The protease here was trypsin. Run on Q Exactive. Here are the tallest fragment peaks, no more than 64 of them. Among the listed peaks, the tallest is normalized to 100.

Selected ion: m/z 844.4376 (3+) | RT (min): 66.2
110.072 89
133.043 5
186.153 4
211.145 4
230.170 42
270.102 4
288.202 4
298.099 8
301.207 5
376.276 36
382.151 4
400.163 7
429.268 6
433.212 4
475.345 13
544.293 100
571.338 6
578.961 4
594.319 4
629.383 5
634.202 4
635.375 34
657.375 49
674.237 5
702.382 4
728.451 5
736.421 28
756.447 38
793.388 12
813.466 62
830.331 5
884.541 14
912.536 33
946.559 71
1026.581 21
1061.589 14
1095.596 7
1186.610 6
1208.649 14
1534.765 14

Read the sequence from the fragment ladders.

Precursor m/z 844.4376 at 3+ works out to 2530.291 Da neutral mass.

Reading the y ions from the C-terminus, with water plus a proton (19.018) as the start:
y1 376.276: +357.258 = K(+229.16)
y2 475.345: +99.069 = V
y3 635.375: +160.030 = C(+57.02)
y4 736.421: +101.046 = T
y6 946.559: +210.138 = maybe L/I + P; order not shown
y7 1061.589: +115.030 = D
y8 1208.649: +147.060 = F
What is left from the last y ion to MH+: 1322.65 = an unread stretch

Beginning at a proton (1.007), read the b ions from the N-terminus:
b1 301.207: +300.200 = A with the terminal +229.16
b 429.268: +128.061 = maybe Q, or A + G; order not shown
b 544.293: +115.025 = D
b 657.375: +113.082 = L/I
b 756.447: +99.072 = V
b 813.466: +57.019 = G
b 912.536: +99.070 = V
b 1026.581: +114.045 = N
b 1186.610: +160.029 = C(+57.02)

Across the two ladders, b 1186.610 to the complement of y 1208.649: 137.05 = H

From these steps alone: (+229.16)-A{128.061}DLVGVNC(+57.02)HFD{210.138}TC(+57.02)VK(+229.16). Each L may be isoleucine.

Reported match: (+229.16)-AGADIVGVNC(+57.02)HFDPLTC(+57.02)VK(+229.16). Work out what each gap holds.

The gap of 128.061 is GA, calculated 128.059.
The gap of 210.138 is PL, calculated 210.137.
The peptide's calculated mass is 2530.308 Da.

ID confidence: 99%
Marked peaks: imm. H = 110.072 | imm. C(cam) = 133.043 | int. PL = 211.145 | cleaved tag = 230.170 | int. C(+57.02)H-CO = 270.102 | int. C(+57.02)H = 298.099 | b1 = 301.207 | y1 = 376.276 | int. HFD = 400.163 | b3 = 429.268 | y2 = 475.345 | b4 = 544.293 | a5 = 629.383 | y3 = 635.375 | b5 = 657.375 | a6 = 728.451 | y4 = 736.421 | b6 = 756.447 | b13^2+ = 793.388 | b7 = 813.466 | a8 = 884.541 | b8 = 912.536 | y6 = 946.559 | b9 = 1026.581 | y7 = 1061.589 | b10 = 1186.610 | y8 = 1208.649